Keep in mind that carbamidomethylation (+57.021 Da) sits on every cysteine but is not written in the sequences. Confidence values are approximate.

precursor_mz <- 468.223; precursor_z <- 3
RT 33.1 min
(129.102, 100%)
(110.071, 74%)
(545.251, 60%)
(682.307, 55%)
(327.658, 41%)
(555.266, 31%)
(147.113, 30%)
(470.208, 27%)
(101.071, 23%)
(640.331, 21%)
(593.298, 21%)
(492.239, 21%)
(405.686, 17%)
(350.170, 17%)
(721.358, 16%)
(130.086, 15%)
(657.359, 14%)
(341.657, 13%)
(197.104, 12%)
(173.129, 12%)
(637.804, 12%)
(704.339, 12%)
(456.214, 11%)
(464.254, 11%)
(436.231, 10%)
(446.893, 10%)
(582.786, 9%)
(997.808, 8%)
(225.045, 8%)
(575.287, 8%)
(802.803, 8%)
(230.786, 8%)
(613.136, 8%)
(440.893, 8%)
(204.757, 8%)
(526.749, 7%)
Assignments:
147.113 → y1
464.254 → y4
593.298 → y5
721.358 → y6
545.251 → b5
682.307 → b6
341.657 → b6^2+
405.686 → b7^2+
470.208 → b8^2+
526.749 → b9^2+
555.266 → b10^2+
129.102 → y1-H2O
130.086 → y1-NH3
575.287 → y5-H2O
657.359 → y6-CH4SO
704.339 → y6-NH3
197.104 → b2-NH3
446.893 → precursor-CH4SO^3+
101.071 → imm Q
110.071 → imm H
Peptide matches:
- GREMAHQELGM(+15.99)K, high, 99%
Modified residues: oxidation on M11; Chemical formula: C56H95N19O19S2; Calculated mass: 1401.6493 Da; Matched intensity: 73%; Bond coverage: 7 of 11; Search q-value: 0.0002; Neutral mass: 1401.647 Da; Residues whose order the peaks leave open: G1-A5

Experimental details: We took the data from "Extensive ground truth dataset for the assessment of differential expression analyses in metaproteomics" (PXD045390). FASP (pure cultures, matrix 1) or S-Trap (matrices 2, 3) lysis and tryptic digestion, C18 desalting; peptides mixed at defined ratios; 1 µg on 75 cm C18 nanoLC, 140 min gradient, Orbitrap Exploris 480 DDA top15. Proteolytic enzyme: trypsin. Instrument: Orbitrap Exploris 480; fragmentation: HCD.